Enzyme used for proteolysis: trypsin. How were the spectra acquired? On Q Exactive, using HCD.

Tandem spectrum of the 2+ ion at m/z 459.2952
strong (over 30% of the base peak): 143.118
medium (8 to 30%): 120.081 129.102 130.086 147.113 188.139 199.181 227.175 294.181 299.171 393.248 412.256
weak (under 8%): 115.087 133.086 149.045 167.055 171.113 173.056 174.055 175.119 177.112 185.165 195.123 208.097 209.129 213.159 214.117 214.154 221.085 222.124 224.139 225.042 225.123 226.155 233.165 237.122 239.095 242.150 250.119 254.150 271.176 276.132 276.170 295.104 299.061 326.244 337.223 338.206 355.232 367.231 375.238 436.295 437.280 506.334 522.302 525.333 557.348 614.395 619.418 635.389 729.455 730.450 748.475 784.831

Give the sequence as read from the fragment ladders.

The neutral mass of the precursor (m/z 459.2952, 2+) is 916.576 Da.

With water plus a proton (19.018) as the starting point, the y ladder from the C-terminus reads:
y1 147.113: +128.095 = K
y2 294.181: +147.068 = F
y3 393.248: +99.067 = V
y4 506.334: +113.086 = L/I
y5 619.418: +113.084 = L/I
Going from the last y ion to the whole peptide (MH+): 298.17 = an unread stretch

From the N-terminus, the b series, with one proton (1.007) as its origin:
b1 171.113: +170.106 = L/I with the terminal +57.02
b2 299.171: +128.058 = Q
b3 412.256: +113.085 = L/I
b4 525.333: +113.077 = L/I
Step from the last b ion to MH+ less water: 374.24 = an unread stretch

The spectrum is assigned to [Carbamidomethyl]-IQLLVFK, calculated mass 916.575 Da. Telling L from I takes more than these masses.

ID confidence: probable, 90%
Explained peaks: imm F at 120.081; y1-H2O at 129.102; y1-NH3 at 130.086; a1 at 143.118; y1 at 147.113; b1 at 171.113; internal-LV-CO at 185.165; internal-LL-CO at 199.181; internal-LV at 213.159; internal-QL-CO at 214.154; internal-LL at 227.175; internal-QL at 242.150; a2 at 271.176; y2-H2O at 276.170; y2 at 294.181; b2 at 299.171; internal-LLV at 326.244; internal-QLL at 355.232; y3-H2O at 375.238; y3 at 393.248; b3 at 412.256; y4 at 506.334; b4 at 525.333; y5 at 619.418; y6-NH3 at 730.450